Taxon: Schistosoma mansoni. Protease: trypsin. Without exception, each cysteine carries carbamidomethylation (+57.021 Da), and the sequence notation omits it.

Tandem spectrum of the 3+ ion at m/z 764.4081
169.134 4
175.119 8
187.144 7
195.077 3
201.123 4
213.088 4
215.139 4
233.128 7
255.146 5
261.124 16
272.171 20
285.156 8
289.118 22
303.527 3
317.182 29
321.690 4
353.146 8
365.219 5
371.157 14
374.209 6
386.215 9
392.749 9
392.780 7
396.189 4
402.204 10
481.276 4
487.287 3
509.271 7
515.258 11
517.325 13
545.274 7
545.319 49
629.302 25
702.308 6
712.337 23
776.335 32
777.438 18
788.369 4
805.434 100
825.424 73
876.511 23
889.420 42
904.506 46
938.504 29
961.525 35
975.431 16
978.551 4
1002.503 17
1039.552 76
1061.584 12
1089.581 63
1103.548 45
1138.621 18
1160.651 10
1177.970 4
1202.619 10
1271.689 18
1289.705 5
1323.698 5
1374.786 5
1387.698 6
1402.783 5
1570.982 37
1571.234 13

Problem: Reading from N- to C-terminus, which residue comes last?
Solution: Arginine, written R.

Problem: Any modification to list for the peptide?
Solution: Yes. On the peptide: oxidation on M15.

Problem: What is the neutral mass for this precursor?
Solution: With 1.00728 as the proton mass, (m/z − 1.00728) × 3 = 2290.202 Da.

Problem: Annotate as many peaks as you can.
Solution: y1 175.119, y2 272.171, y3 386.215, y4 515.258, y5 629.302, y6 776.335, y7 889.420, y8 1002.503, y9 1103.548, y10 1202.619, y12 1387.698, y14^2 825.424, b5 545.319, b6^2 321.690, b7 805.434, b8 904.506, b9 961.525, b10 1089.581, b12 1289.705, b13 1402.783, y2-17 255.146, y6-64 712.337, y8-64 938.504, y9-64 1039.552, y10-64 1138.621, y12-64 1323.698, b12-18 1271.689, a5 517.325, a7 777.438, a8 876.511, a10 1061.584, a13 1374.786, TI-28 internal 187.144, VT internal 201.123, TI internal 215.139, PY-28 internal 233.128, PY internal 261.124, VGQ internal 285.156, IPY internal 374.209, PYVGQ internal 545.274

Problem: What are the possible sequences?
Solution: {"ARGFIPYVGQVTIIM(ox)NENPR": "probable, 90%"}